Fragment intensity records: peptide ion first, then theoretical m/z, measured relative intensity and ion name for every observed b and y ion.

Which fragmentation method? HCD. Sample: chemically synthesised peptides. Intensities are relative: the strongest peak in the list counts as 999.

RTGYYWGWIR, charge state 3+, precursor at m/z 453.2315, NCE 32
mass 158.092 ab 30 label b3++, mass 175.119 ab 190 label y1, mass 288.203 ab 180 label y2, mass 315.178 ab 100 label b3, mass 414.195 ab 10 label b6++, mass 474.282 ab 170 label y3, mass 478.241 ab 569 label b4, mass 531.304 ab 999 label y4
mass 641.304 ab 529 label b5, mass 717.383 ab 280 label y5, mass 827.383 ab 20 label b6, mass 880.446 ab 20 label y6, mass 884.405 ab 20 label b7

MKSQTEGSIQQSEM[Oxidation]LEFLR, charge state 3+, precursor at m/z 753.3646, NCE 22
mass 175.119 ab 333 label y1, mass 260.143 ab 190 label b2, mass 288.203 ab 190 label y2, mass 412.720 ab 95 label y6++, mass 435.271 ab 476 label y3, mass 475.233 ab 95 label b4, mass 477.242 ab 48 label y7++, mass 481.734 ab 95 label b9++
mass 520.758 ab 143 label y8++, mass 545.763 ab 285 label b10++, mass 564.314 ab 476 label y4, mass 576.281 ab 190 label b5, mass 584.787 ab 285 label y9++, mass 609.793 ab 333 label b11++, mass 648.816 ab 333 label y10++, mass 653.309 ab 238 label b12++
mass 677.398 ab 380 label y5, mass 705.324 ab 285 label b6, mass 717.830 ab 143 label b13++, mass 762.345 ab 48 label b7, mass 777.385 ab 143 label y13++, mass 791.348 ab 190 label b14++, mass 824.433 ab 571 label y6, mass 841.906 ab 48 label y14++
mass 847.890 ab 48 label b15++, mass 849.377 ab 333 label b8, mass 892.430 ab 95 label y15++, mass 912.411 ab 143 label b16++, mass 953.476 ab 476 label y7, mass 962.461 ab 571 label b9, mass 985.945 ab 48 label b17++, mass 999.975 ab 48 label y17++
mass 1040.508 ab 999 label y8, mass 1042.487 ab 143 label b18++, mass 1090.520 ab 333 label b10, mass 1168.567 ab 571 label y9, mass 1218.578 ab 143 label b11, mass 1296.625 ab 143 label y10

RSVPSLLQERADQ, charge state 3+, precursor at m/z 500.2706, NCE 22
mass 147.076 ab 90 label y1, mass 262.103 ab 40 label y2, mass 320.692 ab 70 label b6++, mass 333.140 ab 10 label y3, mass 343.209 ab 40 label b3, mass 373.675 ab 120 label y6++, mass 377.235 ab 180 label b7++, mass 430.217 ab 220 label y7++
mass 441.264 ab 30 label b8++, mass 486.759 ab 10 label y8++, mass 489.242 ab 80 label y4, mass 505.785 ab 30 label b9++, mass 527.294 ab 220 label b5, mass 578.801 ab 10 label y10++, mass 583.836 ab 70 label b10++, mass 618.284 ab 330 label y5
mass 619.354 ab 80 label b11++, mass 640.378 ab 999 label b6, mass 676.868 ab 350 label b12++, mass 746.343 ab 599 label y6, mass 753.462 ab 160 label b7, mass 859.427 ab 110 label y7

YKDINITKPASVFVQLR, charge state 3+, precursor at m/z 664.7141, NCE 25
mass 175.119 ab 30 label y1, mass 288.203 ab 20 label y2, mass 292.166 ab 300 label b2, mass 331.703 ab 10 label y5++, mass 407.193 ab 120 label b3, mass 416.262 ab 60 label y3, mass 488.777 ab 40 label b8++, mass 508.798 ab 440 label y9++
mass 515.330 ab 130 label y4, mass 520.277 ab 100 label b4, mass 537.303 ab 30 label b9++, mass 572.846 ab 70 label y10++, mass 616.338 ab 50 label b11++, mass 623.369 ab 120 label y11++, mass 634.320 ab 50 label b5, mass 662.398 ab 320 label y5
mass 665.872 ab 90 label b12++, mass 679.911 ab 100 label y12++, mass 736.933 ab 340 label y13++, mass 739.406 ab 50 label b13++, mass 747.404 ab 140 label b6, mass 761.467 ab 70 label y6, mass 788.940 ab 20 label b14++, mass 793.475 ab 200 label y14++
mass 848.451 ab 70 label b7, mass 848.499 ab 110 label y7, mass 850.988 ab 999 label y15++, mass 915.036 ab 30 label y16++, mass 919.536 ab 60 label y8, mass 976.546 ab 130 label b8, mass 1016.589 ab 450 label y9, mass 1144.684 ab 30 label y10
mass 1245.731 ab 20 label y11

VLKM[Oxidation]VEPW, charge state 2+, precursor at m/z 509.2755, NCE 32
mass 205.097 ab 170 label y1, mass 213.160 ab 50 label b2, mass 302.150 ab 999 label y2, mass 341.255 ab 40 label b3, mass 358.704 ab 10 label b6++, mass 403.199 ab 10 label y6++, mass 407.231 ab 10 label b7++, mass 488.290 ab 80 label b4
mass 587.359 ab 70 label b5, mass 716.401 ab 190 label b6, mass 805.391 ab 130 label y6, mass 813.454 ab 10 label b7, mass 918.475 ab 40 label y7

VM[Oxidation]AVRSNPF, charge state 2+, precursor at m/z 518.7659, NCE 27
mass 166.086 ab 460 label y1, mass 247.111 ab 200 label b2, mass 263.139 ab 699 label y2, mass 318.148 ab 90 label b3, mass 377.182 ab 10 label y3, mass 387.700 ab 240 label b7++, mass 417.217 ab 20 label b4, mass 436.226 ab 80 label b8++
mass 469.232 ab 110 label y8++, mass 573.318 ab 40 label b5, mass 620.315 ab 110 label y5, mass 660.350 ab 30 label b6, mass 719.383 ab 150 label y6, mass 774.393 ab 799 label b7, mass 790.421 ab 999 label y7, mass 937.456 ab 140 label y8

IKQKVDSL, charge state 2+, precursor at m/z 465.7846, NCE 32
mass 132.102 ab 220 label y1, mass 219.134 ab 290 label y2, mass 242.186 ab 190 label b2, mass 334.161 ab 40 label y3, mass 356.721 ab 60 label b6++, mass 370.245 ab 130 label b3, mass 400.237 ab 160 label b7++, mass 409.243 ab 999 label y7++
mass 433.229 ab 30 label y4, mass 498.340 ab 40 label b4, mass 561.324 ab 280 label y5, mass 597.408 ab 60 label b5, mass 689.383 ab 699 label y6, mass 712.435 ab 100 label b6, mass 799.467 ab 130 label b7, mass 817.478 ab 490 label y7